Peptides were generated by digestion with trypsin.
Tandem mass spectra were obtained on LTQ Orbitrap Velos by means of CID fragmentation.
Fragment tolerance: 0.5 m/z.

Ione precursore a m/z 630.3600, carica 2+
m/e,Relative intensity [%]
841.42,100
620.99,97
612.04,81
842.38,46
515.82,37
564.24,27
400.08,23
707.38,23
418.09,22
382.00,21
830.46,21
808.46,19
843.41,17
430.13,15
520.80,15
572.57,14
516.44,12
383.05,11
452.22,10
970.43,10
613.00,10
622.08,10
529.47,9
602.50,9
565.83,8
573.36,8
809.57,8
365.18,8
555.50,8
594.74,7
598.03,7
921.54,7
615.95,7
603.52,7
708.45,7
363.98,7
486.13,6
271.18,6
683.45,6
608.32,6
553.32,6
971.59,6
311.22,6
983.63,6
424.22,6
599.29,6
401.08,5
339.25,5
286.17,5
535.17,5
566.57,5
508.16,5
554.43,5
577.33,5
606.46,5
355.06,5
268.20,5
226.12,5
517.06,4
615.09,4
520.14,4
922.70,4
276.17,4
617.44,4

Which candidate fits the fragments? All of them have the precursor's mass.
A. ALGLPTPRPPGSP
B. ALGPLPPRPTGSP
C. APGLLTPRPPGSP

Which one? C, APGLLTPRPPGSP. Ion types: b and y; matched: 8 for A, 7 for B and 10 for C.

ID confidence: near certain, 99%
Peak annotations: y7+ = 707.38; y8+ = 808.46; y9+ = 921.54; b3+ = 226.12; b5+ = 452.22; b6+ = 553.32; b11++ = 529.47; b6-H2O+ = 535.17; b10-NH3+ = 983.63; a4+ = 311.22; a5+ = 424.22; prec-H2O++ = 620.99; y7+ isotope = 708.45; y8+ isotope = 809.57; y9+ isotope = 922.70